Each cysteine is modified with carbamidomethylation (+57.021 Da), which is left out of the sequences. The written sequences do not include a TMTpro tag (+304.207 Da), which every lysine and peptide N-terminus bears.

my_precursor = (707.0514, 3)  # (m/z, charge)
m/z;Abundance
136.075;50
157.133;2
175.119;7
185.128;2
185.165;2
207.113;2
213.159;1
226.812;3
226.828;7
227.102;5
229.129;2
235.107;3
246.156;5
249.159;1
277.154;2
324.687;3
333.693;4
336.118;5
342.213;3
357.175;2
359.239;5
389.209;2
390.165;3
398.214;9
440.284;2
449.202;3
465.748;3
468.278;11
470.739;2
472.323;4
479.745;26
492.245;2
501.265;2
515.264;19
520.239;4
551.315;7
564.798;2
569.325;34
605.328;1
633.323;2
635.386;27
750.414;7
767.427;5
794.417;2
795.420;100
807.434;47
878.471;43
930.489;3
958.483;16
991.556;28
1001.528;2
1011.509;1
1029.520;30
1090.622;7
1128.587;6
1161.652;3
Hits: {"YTPEYAVLAGDYLLAR": "firm, 99%"}
Theoretical neutral mass: 2118.1322 Da
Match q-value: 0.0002
From protein: Octaprenyl diphosphate synthase (ispB, Q6MQB9)
Species: Bdellovibrio bacteriovorus
Precursor neutral mass: 2118.132 Da
Order taken from the database: P3-E4
Interpreted peaks:
- immonium Y, 136.075
- internal LA-CO, 157.133
- y1, 175.119
- internal LA, 185.128
- internal VL-CO, 185.165
- internal YA-CO, 207.113
- internal VL, 213.159
- internal PE, 227.102
- y2-NH3, 229.129
- internal YA, 235.107
- y2, 246.156
- internal YL-CO, 249.159
- internal YL, 277.154
- internal GDY, 336.118
- y3-NH3, 342.213
- internal LAGD, 357.175
- y3, 359.239
- internal PEY, 390.165
- a1, 440.284
- internal GDYL, 449.202
- b1, 468.278
- y4, 472.323
- b2-H2O, 551.315
- b2, 569.325
- y5, 635.386
- y6, 750.414
- a4, 767.427
- b4, 795.420
- y7, 807.434
- y8, 878.471
- a5, 930.489
- b5, 958.483
- y9, 991.556
- a6, 1001.528
- b6-H2O, 1011.509
- b6, 1029.520
- y10, 1090.622
- b7, 1128.587
- y11, 1161.652

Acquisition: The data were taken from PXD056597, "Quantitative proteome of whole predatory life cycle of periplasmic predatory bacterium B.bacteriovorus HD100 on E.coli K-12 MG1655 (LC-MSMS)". The sample was taken from Bdellovibrio bacteriovorus HD100. Sample details: strain: HD100 and K-12 MG1655; material: cell pellet; genotype: wild type; medium: Ca/HEPES buffer. The sample was digested using trypsin. The mass spectrometer was Orbitrap Fusion Lumos.